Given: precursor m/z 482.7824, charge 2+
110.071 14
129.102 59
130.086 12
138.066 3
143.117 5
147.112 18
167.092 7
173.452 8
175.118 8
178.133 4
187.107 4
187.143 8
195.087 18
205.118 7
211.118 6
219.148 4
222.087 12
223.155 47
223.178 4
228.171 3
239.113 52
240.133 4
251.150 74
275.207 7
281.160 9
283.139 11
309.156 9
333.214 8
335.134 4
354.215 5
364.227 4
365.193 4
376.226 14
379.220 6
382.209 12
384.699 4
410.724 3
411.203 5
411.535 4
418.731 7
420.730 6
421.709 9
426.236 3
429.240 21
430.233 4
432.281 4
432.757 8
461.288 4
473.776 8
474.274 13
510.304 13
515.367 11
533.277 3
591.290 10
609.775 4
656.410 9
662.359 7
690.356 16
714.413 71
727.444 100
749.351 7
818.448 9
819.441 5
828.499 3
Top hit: no reliable match
Observed mass: 963.550 Da

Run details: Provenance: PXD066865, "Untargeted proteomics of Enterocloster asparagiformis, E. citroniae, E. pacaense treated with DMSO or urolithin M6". Experimental condition: material: cell lysate; treatment: vehicle (DMSO); time: 4 h. The sample was digested using trypsin. Tandem mass spectra were obtained on Orbitrap Fusion.